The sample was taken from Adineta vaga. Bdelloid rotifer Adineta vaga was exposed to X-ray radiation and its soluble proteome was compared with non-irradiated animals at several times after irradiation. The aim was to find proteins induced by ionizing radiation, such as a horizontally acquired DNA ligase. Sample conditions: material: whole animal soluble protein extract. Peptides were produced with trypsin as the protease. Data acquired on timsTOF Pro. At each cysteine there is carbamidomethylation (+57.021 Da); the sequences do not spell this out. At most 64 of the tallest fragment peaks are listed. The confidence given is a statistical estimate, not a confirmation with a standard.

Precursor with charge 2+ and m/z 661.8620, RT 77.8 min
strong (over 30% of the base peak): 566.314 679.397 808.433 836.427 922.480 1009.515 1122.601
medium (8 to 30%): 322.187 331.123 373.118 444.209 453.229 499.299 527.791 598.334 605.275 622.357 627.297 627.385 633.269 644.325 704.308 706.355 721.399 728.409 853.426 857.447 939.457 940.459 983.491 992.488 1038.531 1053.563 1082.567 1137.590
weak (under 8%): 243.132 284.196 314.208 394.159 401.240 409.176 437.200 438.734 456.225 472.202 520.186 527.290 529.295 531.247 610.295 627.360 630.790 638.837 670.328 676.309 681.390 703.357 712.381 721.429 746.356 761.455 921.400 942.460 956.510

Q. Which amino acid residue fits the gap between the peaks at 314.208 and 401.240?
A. Delta = 87.032; match: serine (S) (residue mass 87.032).

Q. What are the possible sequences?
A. SLISNEILMFR
ID confidence: near certain, 99%

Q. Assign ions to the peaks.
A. {"314.208": "b3", "322.187": "y2", "331.123": "internal-SNE", "401.240": "b4", "444.209": "internal-ISNE", "453.229": "y3", "566.314": "y4", "627.297": "b6-NH3", "644.325": "b6", "679.397": "y5", "808.433": "y6", "922.480": "y7", "992.488": "y8-NH3", "1009.515": "y8", "1122.601": "y9"}
Probably co-isolated: LEVFDFNLATR/2 at m/z 662.85, with b2 243.132, y6 721.399, y7 836.427, y8 983.491, y9 1082.567